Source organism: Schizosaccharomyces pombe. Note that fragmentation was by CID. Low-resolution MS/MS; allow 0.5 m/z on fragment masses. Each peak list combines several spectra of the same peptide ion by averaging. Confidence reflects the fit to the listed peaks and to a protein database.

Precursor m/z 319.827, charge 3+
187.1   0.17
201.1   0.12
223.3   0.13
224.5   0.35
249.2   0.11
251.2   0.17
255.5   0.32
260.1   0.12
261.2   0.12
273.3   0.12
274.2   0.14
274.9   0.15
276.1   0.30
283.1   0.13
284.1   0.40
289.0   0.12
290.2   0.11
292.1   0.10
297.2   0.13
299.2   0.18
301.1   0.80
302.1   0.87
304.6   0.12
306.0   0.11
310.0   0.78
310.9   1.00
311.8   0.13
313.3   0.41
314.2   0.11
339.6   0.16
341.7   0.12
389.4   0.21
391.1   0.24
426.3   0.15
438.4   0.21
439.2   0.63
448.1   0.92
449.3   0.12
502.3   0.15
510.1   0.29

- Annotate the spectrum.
  448.1 -> y4, 439.2 -> b3, 284.1 -> b5++, 224.5 -> y4++, 255.5 -> b4++, 276.1 -> y2 or b2, 391.1 -> y3, 341.7 -> y6++ or b6++, 449.3 -> y4 iso1, 260.1 -> y5++

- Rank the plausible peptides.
  KFYAGDEK
P(correct): 95%

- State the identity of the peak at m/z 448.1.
  The signal at m/z 448.1 is annotated y4: the last 4 residues (GDEK), charge 1+.

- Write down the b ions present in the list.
  b3, b4 and b5.

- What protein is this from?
  Fatty acid synthase subunit beta (fas1, Q9UUG0), residues 1090 to 1097.

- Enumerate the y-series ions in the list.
  y3, y4 and y5.